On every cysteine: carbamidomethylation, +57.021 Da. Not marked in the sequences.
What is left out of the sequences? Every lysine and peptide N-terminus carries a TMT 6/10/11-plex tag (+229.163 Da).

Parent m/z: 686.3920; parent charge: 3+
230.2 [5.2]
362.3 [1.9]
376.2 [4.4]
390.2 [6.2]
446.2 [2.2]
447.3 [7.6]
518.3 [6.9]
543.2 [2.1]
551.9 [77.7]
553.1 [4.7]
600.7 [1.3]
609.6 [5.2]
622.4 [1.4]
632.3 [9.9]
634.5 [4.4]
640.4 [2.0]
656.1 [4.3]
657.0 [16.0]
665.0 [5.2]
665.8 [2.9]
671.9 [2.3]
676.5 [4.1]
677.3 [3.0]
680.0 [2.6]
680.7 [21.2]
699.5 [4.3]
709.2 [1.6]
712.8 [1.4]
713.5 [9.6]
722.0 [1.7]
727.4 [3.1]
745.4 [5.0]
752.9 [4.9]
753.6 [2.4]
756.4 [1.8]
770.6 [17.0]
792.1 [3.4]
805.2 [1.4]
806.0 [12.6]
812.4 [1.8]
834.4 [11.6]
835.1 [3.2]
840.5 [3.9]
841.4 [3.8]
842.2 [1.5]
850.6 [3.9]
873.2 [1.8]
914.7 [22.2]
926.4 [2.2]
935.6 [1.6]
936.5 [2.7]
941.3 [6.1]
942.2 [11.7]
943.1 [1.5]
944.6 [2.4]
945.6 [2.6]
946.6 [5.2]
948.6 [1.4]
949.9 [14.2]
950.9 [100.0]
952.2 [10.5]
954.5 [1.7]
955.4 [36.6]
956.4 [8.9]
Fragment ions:
ion	m/z
y6(2+)	551.9
b6	955.4
p-H2O(3+)	680.7
b9(2+)	770.6
b7(2+)	657.0
b10(2+)	806.0
y11(2+)	834.4
y4	632.3
b8(2+)	713.5
b6 M+1	956.4
y2	447.3
y3	518.3
b1	390.2
y7(2+)	609.6
y5	745.4
y10(2+)	752.9
y1	376.2
b5	840.5
What it could be:
1. CYSSIDKLNAAK, 99%
Modifications: only the fixed ones | Elemental formula: C82[13C]12H156N19[15N]3O26S | Precursor error: -2.6 ppm | Share of listed intensity explained: 49% | Source protein: Hemopexin (Hpx, P20059) | Residues: 433-444 | Measured neutral mass: 2056.154 Da

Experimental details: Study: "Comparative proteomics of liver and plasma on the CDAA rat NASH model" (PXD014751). Derived from Rattus norvegicus. Experimental condition: strain: Han Wistar (RjHan:WI); time: 12 weeks on diet; diet: CDAA and CSAA animals mixed in one TMT plex. The protease used was trypsin. Which instrument and fragmentation? Orbitrap Fusion Lumos and CID. Fragment masses are of low resolution, good to about 0.5 m/z.